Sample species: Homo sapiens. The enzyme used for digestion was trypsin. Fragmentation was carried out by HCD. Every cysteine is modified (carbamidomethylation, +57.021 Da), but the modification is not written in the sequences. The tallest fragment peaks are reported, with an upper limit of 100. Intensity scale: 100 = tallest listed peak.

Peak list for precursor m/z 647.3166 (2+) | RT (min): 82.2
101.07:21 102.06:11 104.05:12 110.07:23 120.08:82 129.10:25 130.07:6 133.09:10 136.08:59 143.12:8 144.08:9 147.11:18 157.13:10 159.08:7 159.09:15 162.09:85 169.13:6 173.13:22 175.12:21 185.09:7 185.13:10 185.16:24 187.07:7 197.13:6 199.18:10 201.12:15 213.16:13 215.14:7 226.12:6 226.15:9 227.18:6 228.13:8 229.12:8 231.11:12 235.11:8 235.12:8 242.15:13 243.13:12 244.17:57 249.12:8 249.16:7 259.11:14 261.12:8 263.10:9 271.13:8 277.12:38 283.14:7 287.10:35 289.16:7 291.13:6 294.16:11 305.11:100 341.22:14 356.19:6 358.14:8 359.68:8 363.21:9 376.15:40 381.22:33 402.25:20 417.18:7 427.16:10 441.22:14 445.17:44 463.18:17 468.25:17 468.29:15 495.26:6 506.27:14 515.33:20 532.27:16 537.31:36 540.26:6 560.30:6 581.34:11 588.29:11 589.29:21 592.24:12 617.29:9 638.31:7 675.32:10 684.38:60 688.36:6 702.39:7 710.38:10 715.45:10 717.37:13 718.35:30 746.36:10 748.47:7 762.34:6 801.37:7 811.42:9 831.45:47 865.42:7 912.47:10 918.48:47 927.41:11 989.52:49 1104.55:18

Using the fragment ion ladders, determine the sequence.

For the precursor at m/z 647.3166 in charge state 2+, the neutral mass is 1292.619 Da.

y ions: C-terminus first, starting mass water plus a proton (19.018):
y1 147.11: +128.09 = K
y2 244.17: +97.06 = P
y3 381.22: +137.05 = H
y 537.31: +156.09 = a gap, perhaps R, or G + V
y 684.38: +147.07 = F
y 831.45: +147.07 = F
y 918.48: +87.03 = S
y 989.52: +71.04 = A
y 1104.55: +115.03 = D
Delta (MH+ - last y): 189.08 = F with the terminal +42.01

Here is the b series, read from the N-terminus and starting from a proton (1.007):
b 305.11: +304.10 = a stretch that the mass alone does not identify
b 376.15: +71.04 = A
b 463.18: +87.03 = S

These steps get as far as [Acetyl]-FDASFF<156.09>HPK, leaving the gaps open.

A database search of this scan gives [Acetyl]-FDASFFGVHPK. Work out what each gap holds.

The gap of 156.09 is GV, calculated 156.090.
Its calculated mass is 1292.619 Da, and the precursor gives 1292.619.

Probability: 0.99
Fragment ions: imm(H) (110.07); imm(F) (120.08); y(1)-H2O (129.10); y(1) (147.11); AS internal (159.08); a(1) (162.09); DA internal (187.07); y(2)-H2O (226.15); SF internal (235.11); HP internal (235.12); y(2) (244.17); a(2) (277.12); b(2)-H2O (287.10); GVH internal (294.16); b(2) (305.11); b(3)-H2O (358.14); y(3)-H2O (363.21); b(3) (376.15); y(3) (381.22); FGVH internal (441.22); b(4)-H2O (445.17); b(4) (463.18); y(9)++ (495.26); y(5) (537.31); b(5)-H2O (592.24); precursor-H2O++ (638.31); y(6) (684.38); y(7) (831.45); y(8) (918.48); y(9) (989.52); y(10) (1104.55)